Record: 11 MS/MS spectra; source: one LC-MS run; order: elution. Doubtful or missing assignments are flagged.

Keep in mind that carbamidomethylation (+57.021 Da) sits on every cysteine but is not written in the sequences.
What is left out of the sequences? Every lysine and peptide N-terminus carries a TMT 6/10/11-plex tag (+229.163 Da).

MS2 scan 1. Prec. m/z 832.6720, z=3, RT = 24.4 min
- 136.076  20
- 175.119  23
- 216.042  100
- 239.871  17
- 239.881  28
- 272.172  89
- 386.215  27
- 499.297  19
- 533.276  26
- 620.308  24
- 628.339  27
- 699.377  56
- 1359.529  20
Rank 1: SSESSCGVDGDY[Phospho]EDAELNPR
Reliability: low, 45%
Alternatives: SSESS[Phospho]CGVDGDYEDAELNPR (low, 40%)
The site of the modification is ambiguous.
Protein: Breakpoint cluster region protein (BCR, P11274)
Fragment assignments (top candidate): [(175.119, "y1"), (272.172, "y2"), (386.215, "y3"), (499.297, "y4"), (628.339, "y5"), (699.377, "y6"), (533.276, "b3"), (620.308, "b4"), (136.076, "Y immonium"), (216.042, "Y(ph) immonium")]

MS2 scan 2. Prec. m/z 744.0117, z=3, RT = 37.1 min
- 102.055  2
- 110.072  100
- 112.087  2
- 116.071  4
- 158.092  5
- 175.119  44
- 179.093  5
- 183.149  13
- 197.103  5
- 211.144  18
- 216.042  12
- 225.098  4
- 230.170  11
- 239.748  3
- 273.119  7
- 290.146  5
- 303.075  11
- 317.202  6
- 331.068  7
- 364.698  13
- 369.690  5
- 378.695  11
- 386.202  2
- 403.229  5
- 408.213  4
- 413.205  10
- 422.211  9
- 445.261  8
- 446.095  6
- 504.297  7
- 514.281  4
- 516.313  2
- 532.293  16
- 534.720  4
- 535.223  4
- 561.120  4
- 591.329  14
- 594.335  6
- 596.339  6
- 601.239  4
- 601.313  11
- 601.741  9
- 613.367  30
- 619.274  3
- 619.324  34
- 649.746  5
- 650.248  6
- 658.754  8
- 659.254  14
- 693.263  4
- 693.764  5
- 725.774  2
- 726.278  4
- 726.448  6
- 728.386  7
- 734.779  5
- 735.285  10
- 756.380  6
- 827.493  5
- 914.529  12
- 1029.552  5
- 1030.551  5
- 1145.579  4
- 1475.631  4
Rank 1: SQSSHSY[Phospho]DDSTLPLIDR
Reliability: fairly high, 95%
Molecular formula: C88[13C]4H146N24[15N]O37P | Protein: Catenin delta-1 (CTNND1, O60716) | Residues the ladder does not order: Y7-D8
Fragment assignments: [(175.119, "y1"), (290.146, "y2"), (403.229, "y3"), (516.313, "y4"), (613.367, "y5"), (726.448, "y6"), (827.493, "y7"), (914.529, "y8"), (1029.552, "y9"), (317.202, "b1"), (445.261, "b2"), (532.293, "b3"), (619.324, "b4"), (756.380, "b5"), (378.695, "b5^2+"), (422.211, "b6^2+"), (601.239, "b8^2+"), (658.754, "b9^2+"), (158.092, "y1-17"), (273.119, "y2-17"), (386.202, "y3-17"), (596.339, "y5-17"), (514.281, "b3-18"), (601.313, "b4-18"), (369.690, "b5-18^2+"), (413.205, "b6-18^2+"), (534.720, "b7-18^2+"), (649.746, "b9-18^2+"), (693.263, "b10-18^2+"), (504.297, "a3"), (591.329, "a4"), (728.386, "a5"), (183.149, "internal LP-28"), (197.103, "internal SH-28"), (211.144, "internal LP"), (225.098, "internal SH"), (303.075, "internal SY[Phospho]-28"), (331.068, "internal SY[Phospho]"), (446.095, "internal SY[Phospho]D"), (561.120, "internal SY[Phospho]DD"), (110.072, "H immonium"), (112.087, "R-17 immonium"), (216.042, "Y(ph) immonium"), (230.170, "intact tag"), (535.223, "b7-18^2+ M+1"), (650.248, "b9-18^2+ M+1"), (659.254, "b9^2+ M+1"), (693.764, "b10-18^2+ M+1"), (1030.551, "y9 M+1")]

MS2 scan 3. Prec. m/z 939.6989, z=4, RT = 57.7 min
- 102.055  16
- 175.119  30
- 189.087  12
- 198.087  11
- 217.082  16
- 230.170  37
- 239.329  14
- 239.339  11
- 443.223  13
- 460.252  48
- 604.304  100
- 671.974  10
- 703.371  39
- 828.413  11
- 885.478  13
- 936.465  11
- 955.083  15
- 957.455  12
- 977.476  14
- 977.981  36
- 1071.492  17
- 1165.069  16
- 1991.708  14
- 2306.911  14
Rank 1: IY[Phospho]LEENPEKSETIQDTDTQS[Phospho]LVGSPSTR
Reliability: low, 60%
Alternatives: IY[Phospho]LEENPEKS[Phospho]ETIQDTDTQSLVGSPSTR (very low, 10%); IY[Phospho]LEENPEKSET[Phospho]IQDTDTQSLVGSPSTR (very low, 10%); IY[Phospho]LEENPEKSETIQDTDT[Phospho]QSLVGSPSTR (very low, 5%); other (very low, 15%)
The site of the modification is ambiguous.
Protein: Rho guanine nucleotide exchange factor 12 (ARHGEF12, Q9NZN5)
Fragment assignments (top candidate): [(175.119, "y1"), (460.252, "y4"), (604.304, "y6"), (703.371, "y7"), (828.413, "b4"), (957.455, "b5"), (1071.492, "b6"), (443.223, "y4-17"), (885.478, "y9-98"), (977.476, "b12-18^2+"), (977.981, "b12-17^2+"), (189.087, "internal ST"), (217.082, "internal SE"), (102.055, "E immonium"), (230.170, "intact tag")]

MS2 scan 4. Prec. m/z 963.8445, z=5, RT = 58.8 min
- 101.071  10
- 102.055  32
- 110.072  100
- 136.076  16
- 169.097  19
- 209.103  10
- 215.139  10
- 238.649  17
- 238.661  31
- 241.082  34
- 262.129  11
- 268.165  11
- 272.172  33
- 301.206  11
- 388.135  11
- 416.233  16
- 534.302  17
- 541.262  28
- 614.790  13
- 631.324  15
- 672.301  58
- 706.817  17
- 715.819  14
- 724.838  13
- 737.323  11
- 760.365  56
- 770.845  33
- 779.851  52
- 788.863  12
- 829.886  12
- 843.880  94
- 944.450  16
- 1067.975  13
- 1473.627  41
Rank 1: ADSQEPSHFDSQQPAVLEEEEVMIAHAHPQEVY[Phospho]NEYVPR
Reliability: fairly high, 85%
Alternatives: other (very low, 15%)
Molecular formula: C204[13C]4H310N54[15N]O73PS | Protein: Zinc transporter ZIP6 (SLC39A6, Q13433) | Residues the ladder does not order: S3-Q4, P6-S7, P14-H28, P29-E35, Y36-V37, P38-R39
Fragment assignments: [(272.172, "y2"), (534.302, "y4"), (1473.627, "y11"), (737.323, "y11^2+"), (301.206, "b1"), (416.233, "b2"), (631.324, "b4"), (760.365, "b5"), (944.450, "b7"), (541.262, "b8^2+"), (614.790, "b9^2+"), (672.301, "b10^2+"), (715.819, "b11^2+"), (779.851, "b12^2+"), (843.880, "b13^2+"), (706.817, "b11-18^2+"), (770.845, "b12-18^2+"), (169.097, "internal PA"), (209.103, "internal AH"), (268.165, "internal PAV"), (388.135, "internal EEE"), (101.071, "Q immonium"), (102.055, "E immonium"), (110.072, "H immonium"), (136.076, "Y immonium")]

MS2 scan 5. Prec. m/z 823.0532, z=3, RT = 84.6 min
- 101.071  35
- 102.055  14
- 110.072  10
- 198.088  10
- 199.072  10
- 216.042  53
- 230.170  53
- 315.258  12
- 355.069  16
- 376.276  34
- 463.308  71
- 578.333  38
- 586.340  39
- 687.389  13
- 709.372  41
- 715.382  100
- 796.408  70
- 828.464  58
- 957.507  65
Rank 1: INEELESQY[Phospho]QQSMDSK
Reliability: medium, 80%
Alternatives: INEELES[Phospho]QYQQSMDSK (very low, 15%)
The site of the modification is ambiguous.
Protein: Small acidic protein (SMAP, O00193)
Fragment assignments (top candidate): [(376.276, "y1"), (463.308, "y2"), (578.333, "y3"), (709.372, "y4"), (796.408, "y5"), (586.340, "b3"), (715.382, "b4"), (828.464, "b5"), (957.507, "b6"), (315.258, "a1"), (687.389, "a4"), (101.071, "Q immonium"), (102.055, "E immonium"), (216.042, "Y(ph) immonium"), (230.170, "intact tag")]

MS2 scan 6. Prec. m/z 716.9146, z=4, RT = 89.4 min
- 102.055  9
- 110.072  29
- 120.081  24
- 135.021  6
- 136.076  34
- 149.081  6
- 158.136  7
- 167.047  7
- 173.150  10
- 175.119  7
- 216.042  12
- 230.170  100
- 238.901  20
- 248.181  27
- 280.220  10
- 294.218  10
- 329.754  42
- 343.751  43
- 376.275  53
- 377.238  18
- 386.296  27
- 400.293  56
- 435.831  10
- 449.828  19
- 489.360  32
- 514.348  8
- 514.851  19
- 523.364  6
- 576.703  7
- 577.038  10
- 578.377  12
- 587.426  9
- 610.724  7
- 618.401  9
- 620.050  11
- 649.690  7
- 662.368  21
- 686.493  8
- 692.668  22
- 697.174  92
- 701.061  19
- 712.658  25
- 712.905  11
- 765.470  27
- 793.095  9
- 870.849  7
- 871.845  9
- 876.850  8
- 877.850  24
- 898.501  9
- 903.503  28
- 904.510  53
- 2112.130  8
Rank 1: KVLVEQTKNEY[Phospho]FELK
Reliability: fairly high, 95%
Molecular formula: C118[13C]16H219N24[15N]4O37P | Protein: SLIT and NTRK-like protein 6 (SLITRK6, Q9H5Y7) | Residues the ladder does not order: T7-N9, E10-Y11
Fragment assignments: [(376.275, "y1"), (489.360, "y2"), (618.401, "y3"), (765.470, "y4"), (587.426, "b1"), (294.218, "b1^2+"), (686.493, "b2"), (343.751, "b2^2+"), (400.293, "b3^2+"), (449.828, "b4^2+"), (514.348, "b5^2+"), (578.377, "b6^2+"), (576.703, "b9^3+"), (712.658, "parent-17^4+"), (102.055, "E immonium"), (120.081, "F immonium"), (136.076, "Y immonium"), (216.042, "Y(ph) immonium"), (230.170, "intact tag"), (577.038, "b9^3+ M+1"), (712.905, "parent-17^4+ M+1")]

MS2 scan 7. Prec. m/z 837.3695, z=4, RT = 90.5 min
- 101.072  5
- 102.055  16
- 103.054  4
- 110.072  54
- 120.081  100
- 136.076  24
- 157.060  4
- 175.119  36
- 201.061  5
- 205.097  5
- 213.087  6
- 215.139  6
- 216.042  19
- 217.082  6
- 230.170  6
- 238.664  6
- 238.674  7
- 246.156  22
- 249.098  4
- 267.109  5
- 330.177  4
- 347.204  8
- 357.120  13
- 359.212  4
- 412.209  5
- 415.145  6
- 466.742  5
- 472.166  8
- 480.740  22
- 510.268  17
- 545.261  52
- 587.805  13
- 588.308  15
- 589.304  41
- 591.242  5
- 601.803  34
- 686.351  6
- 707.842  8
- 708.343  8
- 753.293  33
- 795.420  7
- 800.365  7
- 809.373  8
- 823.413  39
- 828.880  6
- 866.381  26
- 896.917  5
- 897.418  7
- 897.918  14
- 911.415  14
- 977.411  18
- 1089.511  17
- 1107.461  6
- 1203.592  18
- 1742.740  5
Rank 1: ETEPHHELPDSDGFLDSSEEIY[Phospho]YTAR
Reliability: fairly high, 95%
Molecular formula: C140[13C]4H210N34[15N]O55P | Protein: Mitogen-activated protein kinase kinase kinase kinase 3 (MAP4K3, Q8IVH8) | Residues the ladder does not order: T2-E3, P9-D10, S11-E20
Fragment assignments: [(175.119, "y1"), (246.156, "y2"), (347.204, "y3"), (510.268, "y4"), (753.293, "y5"), (866.381, "y6"), (359.212, "b1"), (589.304, "b3"), (686.351, "b4"), (823.413, "b5"), (412.209, "b5^2+"), (480.740, "b6^2+"), (1089.511, "b7"), (545.261, "b7^2+"), (601.803, "b8^2+"), (707.842, "b10^2+"), (330.177, "y3-17"), (977.411, "y7-18"), (795.420, "a5"), (205.097, "internal GF"), (213.087, "internal PD"), (217.082, "internal SE"), (249.098, "internal HE-18"), (267.109, "internal HE"), (357.120, "internal IY[Phospho]"), (415.145, "internal PDSD"), (472.166, "internal PDSDG"), (102.055, "E immonium"), (110.072, "H immonium"), (120.081, "F immonium"), (136.076, "Y immonium"), (216.042, "Y(ph) immonium"), (230.170, "intact tag"), (708.343, "b10^2+ M+1")]

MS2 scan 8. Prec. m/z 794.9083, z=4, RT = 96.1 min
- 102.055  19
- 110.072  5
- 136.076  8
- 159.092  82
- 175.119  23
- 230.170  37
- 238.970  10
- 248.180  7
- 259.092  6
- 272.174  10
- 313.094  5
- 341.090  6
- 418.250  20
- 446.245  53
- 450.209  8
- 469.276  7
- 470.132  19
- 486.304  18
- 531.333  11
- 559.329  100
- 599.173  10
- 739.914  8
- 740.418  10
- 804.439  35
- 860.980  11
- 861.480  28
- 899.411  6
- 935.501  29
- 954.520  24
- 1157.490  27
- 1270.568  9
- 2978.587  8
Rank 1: SELPY[Phospho]EELWLEEGKPSHQPLTR
Reliability: high, 99%
Molecular formula: C135[13C]8H221N32[15N]2O45P | Protein: GRB2-associated and regulator of MAPK protein 1 (GAREM1, Q9H706) | Residues the ladder does not order: S1-E2, P4-Y5, L8-W9, E12-K14, P15-Q18, P19-T21
Fragment assignments: [(175.119, "y1"), (486.304, "y4"), (935.501, "y8"), (739.914, "y11^2+"), (804.439, "y12^2+"), (860.980, "y13^2+"), (446.245, "b2"), (559.329, "b3"), (899.411, "b5"), (1157.490, "b7"), (469.276, "y4-17"), (418.250, "a2"), (531.333, "a3"), (259.092, "internal EE"), (313.094, "internal PY[Phospho]-28"), (341.090, "internal PY[Phospho]"), (450.209, "internal PSHQ"), (470.132, "internal PY[Phospho]E"), (599.173, "internal PY[Phospho]EE"), (102.055, "E immonium"), (110.072, "H immonium"), (136.076, "Y immonium"), (159.092, "W immonium"), (230.170, "intact tag"), (740.418, "y11^2+ M+1")]

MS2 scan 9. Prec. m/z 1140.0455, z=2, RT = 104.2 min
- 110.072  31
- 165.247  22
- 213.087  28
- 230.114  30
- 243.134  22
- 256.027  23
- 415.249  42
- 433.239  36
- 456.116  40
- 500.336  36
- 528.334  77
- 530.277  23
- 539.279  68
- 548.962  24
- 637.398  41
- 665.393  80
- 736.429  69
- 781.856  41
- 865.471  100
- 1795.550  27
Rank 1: ANLHAEPDY[Phospho]LEVLEQQT
Reliability: fairly high, 90%
Molecular formula: C94[13C]4H153N23[15N]O36P | Protein: SLIT and NTRK-like protein 6 (SLITRK6, Q9H5Y7) | Residues the ladder does not order: A1-N2, P7-D8, Y9-E11, V12-T17
Fragment assignments: [(415.249, "b2"), (528.334, "b3"), (665.393, "b4"), (736.429, "b5"), (865.471, "b6"), (539.279, "b8^2+"), (781.856, "b11^2+"), (230.114, "y2-18"), (530.277, "b8-18^2+"), (500.336, "a3"), (637.398, "a4"), (213.087, "internal PD"), (243.134, "internal LE"), (456.116, "internal PDY[Phospho]"), (110.072, "H immonium")]

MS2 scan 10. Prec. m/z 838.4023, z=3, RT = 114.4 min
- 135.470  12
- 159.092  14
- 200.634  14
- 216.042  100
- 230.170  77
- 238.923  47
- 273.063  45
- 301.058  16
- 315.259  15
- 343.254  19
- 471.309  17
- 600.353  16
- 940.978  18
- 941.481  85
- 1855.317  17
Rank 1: IQEYDKVMNWDVQGY[Phospho]S
Reliability: medium, 70%
Alternatives: IQEY[Phospho]DKVMNWDVQGYS (very low, 20%)
The site of the modification is ambiguous.
Protein: MARVEL domain-containing protein 2 (MARVELD2, Q8N4S9)
Fragment assignments (top candidate): [(343.254, "b1"), (471.309, "b2"), (600.353, "b3"), (940.978, "b11^2+"), (315.259, "a1"), (159.092, "W immonium"), (216.042, "Y(ph) immonium"), (230.170, "intact tag")]

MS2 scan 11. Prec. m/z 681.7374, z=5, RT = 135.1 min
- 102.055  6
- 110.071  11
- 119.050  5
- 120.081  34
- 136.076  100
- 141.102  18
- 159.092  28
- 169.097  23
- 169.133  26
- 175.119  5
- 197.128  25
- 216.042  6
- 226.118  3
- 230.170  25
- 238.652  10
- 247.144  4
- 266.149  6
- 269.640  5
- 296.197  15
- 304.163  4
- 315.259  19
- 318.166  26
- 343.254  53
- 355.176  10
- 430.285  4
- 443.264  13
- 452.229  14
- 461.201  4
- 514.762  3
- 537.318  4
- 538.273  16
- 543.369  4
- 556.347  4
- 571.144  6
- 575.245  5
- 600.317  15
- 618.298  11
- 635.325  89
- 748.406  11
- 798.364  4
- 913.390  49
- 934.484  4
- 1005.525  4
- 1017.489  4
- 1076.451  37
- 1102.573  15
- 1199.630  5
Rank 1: IPY[Phospho]DDYPVVFLPAYENPPAWIPPHER
Reliability: high, 99%
Molecular formula: C158[13C]4H228N34[15N]O44P | Protein: PDZ domain-containing protein 11 (PDZD11, Q5EBL8) | Residues the ladder does not order: P2-D4, P7-N16, P23-H24
Fragment assignments: [(175.119, "y1"), (304.163, "y2"), (538.273, "y4"), (269.640, "y4^2+"), (635.325, "y5"), (318.166, "y5^2+"), (748.406, "y6"), (934.484, "y7"), (1005.525, "y8"), (1102.573, "y9"), (1199.630, "y10"), (600.317, "y10^2+"), (343.254, "b1"), (798.364, "b4"), (913.390, "b5"), (1076.451, "b6"), (618.298, "y5-17"), (315.259, "a1"), (141.102, "internal PA-28"), (169.097, "internal PA"), (169.133, "internal PV-28"), (197.128, "internal PV"), (247.144, "internal VF"), (266.149, "internal PPA"), (296.197, "internal PVV"), (355.176, "internal PAW"), (443.264, "internal PVVF"), (452.229, "internal PPAW"), (461.201, "internal PAYE"), (556.347, "internal PVVFL"), (571.144, "internal PY[Phospho]DD"), (575.245, "internal PAYEN"), (102.055, "E immonium"), (110.071, "H immonium"), (120.081, "F immonium"), (136.076, "Y immonium"), (159.092, "W immonium"), (216.042, "Y(ph) immonium"), (230.170, "intact tag")]

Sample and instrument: The sample was taken from Homo sapiens. Tryptic digestion, phosphotyrosine immunoprecipitation followed by IMAC enrichment; label-free LC-MS/MS on a Q Exactive. Sample details: material: epithelial cells; health: HER2-positive breast cancer; extract: phosphotyrosine immunoprecipitation and IMAC phosphopeptide enrichment. The protease here was trypsin. Instrument: Q Exactive (fragmentation by HCD).